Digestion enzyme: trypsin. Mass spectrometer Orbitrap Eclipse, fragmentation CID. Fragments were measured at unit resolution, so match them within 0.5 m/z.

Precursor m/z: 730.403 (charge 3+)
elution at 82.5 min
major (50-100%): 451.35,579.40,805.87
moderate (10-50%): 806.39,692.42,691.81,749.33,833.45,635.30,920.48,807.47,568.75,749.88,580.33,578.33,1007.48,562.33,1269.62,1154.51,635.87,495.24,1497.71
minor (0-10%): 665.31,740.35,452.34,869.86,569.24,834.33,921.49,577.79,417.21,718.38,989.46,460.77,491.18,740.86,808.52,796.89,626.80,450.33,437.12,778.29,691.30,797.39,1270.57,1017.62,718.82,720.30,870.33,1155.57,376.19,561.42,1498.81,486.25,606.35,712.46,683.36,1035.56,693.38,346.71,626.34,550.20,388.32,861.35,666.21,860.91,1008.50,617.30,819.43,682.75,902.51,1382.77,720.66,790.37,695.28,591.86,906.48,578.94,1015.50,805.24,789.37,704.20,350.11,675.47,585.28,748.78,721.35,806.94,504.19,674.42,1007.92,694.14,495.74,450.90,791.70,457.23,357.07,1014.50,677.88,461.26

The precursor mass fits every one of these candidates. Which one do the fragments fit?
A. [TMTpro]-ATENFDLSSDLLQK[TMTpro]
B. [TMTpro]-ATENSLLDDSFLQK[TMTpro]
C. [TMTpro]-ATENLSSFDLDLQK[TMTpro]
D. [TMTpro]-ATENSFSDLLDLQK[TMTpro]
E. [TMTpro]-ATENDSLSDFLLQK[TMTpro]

Best fit: C
Matches (b and y ions) = 14 for A, 15 for B, 19 for C, 14 for D and 13 for E.

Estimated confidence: 99%
Annotation: 451.35: y(1); 579.40: y(2); 805.87: b(12)++; 692.42: y(3); 691.81: b(10)++; 749.33: b(11)++; 833.45: b(5); 635.30: y(8)++ or b(9)++; 920.48: b(6) or y(5); 807.47: y(4); 568.75: b(8)-H2O++; 580.33: y(2) M+1; 578.33: a(3); 1007.48: b(7); 562.33: y(2)-NH3; 1269.62: b(9) or y(8); 1154.51: b(8); 495.24: b(7)-H2O++; 1497.71: b(11); 740.35: b(11)-H2O++; 452.34: y(1) M+1; 869.86: b(13)++; 834.33: b(5) M+1; 577.79: b(8)++; 989.46: b(7)-H2O; 808.52: y(4) M+1; 720.30: b(4); 1155.57: b(8) M+1; 376.19: b(1); 1498.81: b(11) M+1; 606.35: b(3); 1035.56: y(6); 693.38: y(3) M+1; 1382.77: b(10); 591.86: y(7)++; 674.42: y(3)-H2O